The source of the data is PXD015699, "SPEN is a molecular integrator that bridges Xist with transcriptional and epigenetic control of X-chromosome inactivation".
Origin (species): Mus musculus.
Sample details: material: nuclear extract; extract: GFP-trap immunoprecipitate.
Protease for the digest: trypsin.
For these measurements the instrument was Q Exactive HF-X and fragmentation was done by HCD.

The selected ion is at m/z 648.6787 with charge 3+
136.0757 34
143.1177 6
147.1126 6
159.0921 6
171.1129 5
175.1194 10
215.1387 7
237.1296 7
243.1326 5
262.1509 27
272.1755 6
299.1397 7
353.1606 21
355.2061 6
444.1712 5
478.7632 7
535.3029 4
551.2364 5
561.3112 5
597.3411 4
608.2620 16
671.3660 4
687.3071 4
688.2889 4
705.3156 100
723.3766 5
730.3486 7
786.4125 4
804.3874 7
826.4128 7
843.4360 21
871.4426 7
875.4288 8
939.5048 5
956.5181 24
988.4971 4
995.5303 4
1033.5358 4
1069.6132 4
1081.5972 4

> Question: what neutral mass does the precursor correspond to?
In daltons, 1943.014, from (m/z − 1.00728) × 3.

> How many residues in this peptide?
A total of 20 residues.

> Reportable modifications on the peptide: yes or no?
No, there is none to report.

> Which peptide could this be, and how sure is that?
1. VAGPNGYAILLAVPGSSDSR (very high)

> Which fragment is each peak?
y7 (705.3156); immonium Y (136.0757); y2 (262.1509); b10 (956.5181); b9 (843.4360); y7++ (353.1606); y6 (608.2620); y1 (175.1194); y9 (875.4288); y8 (804.3874); b8 (730.3486); b9-NH3 (826.4128); a2 (143.1177); b2 (171.1129); int PGSSD (444.1712); b10-NH3 (939.5048); y5 (551.2364); y7-NH3 (688.2889); b11 (1069.6132); y10 (988.4971); y7-H2O (687.3071)

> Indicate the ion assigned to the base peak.
At m/z 705.3156 the ion is y7, which denotes the last 7 residues (PGSSDSR), charge 1+.

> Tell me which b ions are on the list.
b2, b8, b9, b10 and b11.

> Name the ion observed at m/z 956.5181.
At m/z 956.5181: b10, corresponding to the first 10 residues (VAGPNGYAIL), charge 1+.